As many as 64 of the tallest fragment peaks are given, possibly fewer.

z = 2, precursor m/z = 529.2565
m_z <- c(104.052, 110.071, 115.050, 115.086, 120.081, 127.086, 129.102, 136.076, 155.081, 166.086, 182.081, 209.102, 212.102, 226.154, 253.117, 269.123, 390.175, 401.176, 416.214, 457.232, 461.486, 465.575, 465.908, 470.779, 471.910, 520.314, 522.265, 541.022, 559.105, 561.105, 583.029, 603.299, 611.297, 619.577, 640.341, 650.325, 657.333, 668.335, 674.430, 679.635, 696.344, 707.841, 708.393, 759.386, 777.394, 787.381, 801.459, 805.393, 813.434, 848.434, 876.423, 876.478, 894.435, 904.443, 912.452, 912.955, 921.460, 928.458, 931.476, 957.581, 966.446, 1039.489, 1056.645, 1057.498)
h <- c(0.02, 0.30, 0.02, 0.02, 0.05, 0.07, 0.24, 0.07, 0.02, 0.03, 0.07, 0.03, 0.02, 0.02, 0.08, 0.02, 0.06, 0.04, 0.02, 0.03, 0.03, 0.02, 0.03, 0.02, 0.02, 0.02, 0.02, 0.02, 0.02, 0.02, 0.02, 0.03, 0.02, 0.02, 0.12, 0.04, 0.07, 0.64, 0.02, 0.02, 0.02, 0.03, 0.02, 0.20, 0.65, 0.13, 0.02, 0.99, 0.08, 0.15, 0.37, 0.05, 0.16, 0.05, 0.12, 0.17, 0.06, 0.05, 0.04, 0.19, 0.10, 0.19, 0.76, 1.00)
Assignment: EDRPGLHAY
P(correct): 0.99
Modifications: none | Theoretical neutral mass: 1056.4989 Da | Precursor mass error: -0.4 ppm | Bond coverage: 6 of 8 | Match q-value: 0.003
Assigned peaks: 110.071 imm(H), 136.076 imm(Y), 182.081 y1, 253.117 y2, 269.123 b5-H2O²⁺, 390.175 y3, 401.176 b3, 640.341 a6, 650.325 b6-H2O, 657.333 y6, 668.335 b6, 777.394 a7, 787.381 b7-H2O, 805.393 b7, 813.434 y7, 848.434 a8, 876.423 b8, 928.458 y8, 1057.498 precursor

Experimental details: Recorded for this sample: organism: Homo sapiens infected with Mycobacterium bovis BCG; strain: THP-1; material: macrophage-like cells (PMA-differentiated); treatment: infection with BCG-GFP; extract: HLA class I-bound peptides (W6/32 immunoprecipitation); fraction: pooled even HPLC fractions. Was there a digestion step? No, the peptides were measured without protease treatment. Instrument of acquisition: Orbitrap Fusion Lumos.